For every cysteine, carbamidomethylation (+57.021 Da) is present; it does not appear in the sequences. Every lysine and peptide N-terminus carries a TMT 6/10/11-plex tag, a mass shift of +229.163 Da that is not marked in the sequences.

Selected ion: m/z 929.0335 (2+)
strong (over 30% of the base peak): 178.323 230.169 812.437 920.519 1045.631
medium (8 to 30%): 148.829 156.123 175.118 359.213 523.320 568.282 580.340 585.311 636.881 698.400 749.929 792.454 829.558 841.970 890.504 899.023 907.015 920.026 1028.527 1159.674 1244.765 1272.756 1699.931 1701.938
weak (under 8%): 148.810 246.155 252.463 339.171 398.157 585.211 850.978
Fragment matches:
175.118 y1
246.155 y2
585.311 y5
698.400 y6
812.437 y7
749.929 y11²⁺
359.213 b1
829.558 b3
1045.631 b5
1159.674 b6
580.340 b6²⁺
1272.756 b7
636.881 b7²⁺
841.970 b11²⁺
568.282 y5-NH3
1244.765 a7
920.026 prec-H2O²⁺
920.519 prec-NH3²⁺
230.169 intact tag
Proposed sequence: ELKTDNLPNQAR (confidence 0.99)
Mods: only the fixed ones; Formula: C74[13C]8H139N21[15N]2O25; Calculated monoisotopic mass: 1856.0522 Da; Intensity explained: 71%; Bond coverage: 7 of 11; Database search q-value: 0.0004; Protein: Polypyrimidine tract-binding protein 3 (PTBP3, O95758)

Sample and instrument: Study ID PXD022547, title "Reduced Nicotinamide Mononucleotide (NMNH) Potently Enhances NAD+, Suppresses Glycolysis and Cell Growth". The sample was obtained from Homo sapiens. Conditions of this sample: material: cultured cells. Enzyme used for proteolysis: trypsin. MS2 spectra: HCD, acquired on Orbitrap Fusion Lumos.